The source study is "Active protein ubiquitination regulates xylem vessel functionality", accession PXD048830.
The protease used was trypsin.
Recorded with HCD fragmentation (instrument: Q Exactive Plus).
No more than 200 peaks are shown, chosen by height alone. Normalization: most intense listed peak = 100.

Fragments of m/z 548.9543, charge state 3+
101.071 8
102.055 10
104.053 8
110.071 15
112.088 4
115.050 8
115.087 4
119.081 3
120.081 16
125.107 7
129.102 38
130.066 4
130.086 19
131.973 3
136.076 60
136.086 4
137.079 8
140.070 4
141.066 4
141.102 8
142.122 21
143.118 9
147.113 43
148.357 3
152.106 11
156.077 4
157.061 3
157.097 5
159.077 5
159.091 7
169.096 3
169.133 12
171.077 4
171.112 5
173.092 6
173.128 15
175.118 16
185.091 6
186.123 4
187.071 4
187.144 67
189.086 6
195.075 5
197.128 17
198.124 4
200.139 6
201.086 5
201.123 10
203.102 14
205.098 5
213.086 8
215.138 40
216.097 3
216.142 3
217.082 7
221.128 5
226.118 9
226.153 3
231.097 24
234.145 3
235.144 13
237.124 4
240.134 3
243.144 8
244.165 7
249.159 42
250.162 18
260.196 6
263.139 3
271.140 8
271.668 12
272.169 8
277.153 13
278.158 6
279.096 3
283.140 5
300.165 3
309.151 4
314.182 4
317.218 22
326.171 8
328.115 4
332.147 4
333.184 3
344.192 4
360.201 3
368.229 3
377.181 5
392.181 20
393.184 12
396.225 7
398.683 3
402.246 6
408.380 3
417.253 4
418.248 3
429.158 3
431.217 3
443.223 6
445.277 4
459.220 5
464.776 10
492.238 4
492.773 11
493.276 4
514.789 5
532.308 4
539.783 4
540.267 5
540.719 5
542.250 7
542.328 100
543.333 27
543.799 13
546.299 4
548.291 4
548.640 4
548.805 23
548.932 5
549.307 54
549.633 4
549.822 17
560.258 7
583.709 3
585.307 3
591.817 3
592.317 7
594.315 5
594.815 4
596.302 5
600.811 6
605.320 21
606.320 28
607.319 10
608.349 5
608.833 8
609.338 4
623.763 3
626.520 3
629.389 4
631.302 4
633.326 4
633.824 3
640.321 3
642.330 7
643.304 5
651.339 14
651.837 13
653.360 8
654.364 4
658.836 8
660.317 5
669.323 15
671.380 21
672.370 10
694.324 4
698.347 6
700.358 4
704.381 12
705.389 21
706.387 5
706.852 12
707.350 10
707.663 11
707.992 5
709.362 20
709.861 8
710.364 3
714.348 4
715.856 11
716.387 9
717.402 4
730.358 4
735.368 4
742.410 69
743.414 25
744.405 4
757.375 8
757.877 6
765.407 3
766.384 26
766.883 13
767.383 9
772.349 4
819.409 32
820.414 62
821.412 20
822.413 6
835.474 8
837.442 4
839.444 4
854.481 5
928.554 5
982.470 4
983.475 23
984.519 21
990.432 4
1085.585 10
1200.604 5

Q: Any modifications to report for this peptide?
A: Yes; a diglycine remnant of ubiquitin on K7.

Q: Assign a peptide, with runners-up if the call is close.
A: LTETDTK[GG]AEPQGIK 0.99

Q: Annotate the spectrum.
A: imm Q 101.071, imm E 102.055, y1-18 129.102, y1-17 130.086, y1 147.113, a2 187.144, b2-18 197.128, b2 215.138, b2+i 216.142, y2 260.196, y5^2 271.668, y5^2+i 272.169, internal PQG 283.140, y3 317.218, b3-18 326.171, internal TET 332.147, internal PQGI 396.225, b7-18^2 443.223, y4 445.277, internal DTK[GG] 459.220, y8^2 492.773, y8^2+i 493.276, b5-18 542.250, y5 542.328, y5+i 543.333, b5 560.258, y10-18^2 591.817, y10^2 600.811, y11-18^2 642.330, y11^2 651.339, y11^2+i 651.837, y6-18 653.360, y6-18+i 654.364, y6 671.380, y12-18^2 706.852, y12-18^2+i 707.350, y12^2 715.856, y7 742.410, y7+i 743.414, y13-18^2 757.375, y13-18^2+i 757.877, y13^2 766.384, y13^2+i 766.883, y13^2+2i 767.383, y9 1085.585, y10 1200.604

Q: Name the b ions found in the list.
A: b2 and b5.